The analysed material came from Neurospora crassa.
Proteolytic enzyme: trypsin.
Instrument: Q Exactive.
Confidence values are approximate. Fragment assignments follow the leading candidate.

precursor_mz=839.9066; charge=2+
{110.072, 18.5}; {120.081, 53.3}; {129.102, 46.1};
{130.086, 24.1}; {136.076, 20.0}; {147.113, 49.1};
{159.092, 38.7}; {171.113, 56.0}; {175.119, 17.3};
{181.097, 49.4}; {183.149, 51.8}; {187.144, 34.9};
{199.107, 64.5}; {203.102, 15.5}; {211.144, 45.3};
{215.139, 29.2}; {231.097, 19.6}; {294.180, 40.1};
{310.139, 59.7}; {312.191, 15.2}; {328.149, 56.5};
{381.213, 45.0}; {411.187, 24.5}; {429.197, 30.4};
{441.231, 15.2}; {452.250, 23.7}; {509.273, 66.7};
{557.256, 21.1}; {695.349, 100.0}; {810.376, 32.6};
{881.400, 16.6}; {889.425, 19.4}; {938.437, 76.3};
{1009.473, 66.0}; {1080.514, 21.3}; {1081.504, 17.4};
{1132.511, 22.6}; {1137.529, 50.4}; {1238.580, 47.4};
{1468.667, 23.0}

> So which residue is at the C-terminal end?
K, that is, lysine.

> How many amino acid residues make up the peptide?
17 residues.

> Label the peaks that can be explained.
147.113 y1 +K; 294.180 y2 +F; 381.213 y3 +S; 452.250 y4 +A; 509.273 y5 +G; 695.349 y6 +W; 810.376 y7 +D; 938.437 y9 +GA; 1009.473 y10 +A; 1080.514 y11 +A; 1137.529 y12 +G; 1238.580 y13 +T; 1468.667 y15 +TE; 211.144 b2 +IP; 312.191 b3 +T; 441.231 b4 +E; 129.102 y1-H2O; 130.086 y1-NH3; 183.149 a2; 171.113 int PT-CO; 181.097 int PT-H2O; 199.107 int PT; 203.102 int TE-CO; 231.097 int TE; 310.139 int PTE-H2O; 328.149 int PTE; 429.197 int PTET; 557.256 int PTETGA; 120.081 F immonium; 159.092 W immonium

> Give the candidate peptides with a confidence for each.
IPTETGAAGADWGASFK
Chance of being right: 99%

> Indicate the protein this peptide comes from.
Uncharacterized protein (NCU04276, Q1K792), residues 52 to 68.

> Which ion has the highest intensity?
m/z 695.349 corresponds to y6, i.e. the last 6 residues (WGASFK), charge 1+.

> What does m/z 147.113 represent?
Peak at m/z 147.113, assigned y1: the last residue (K), charge 1+.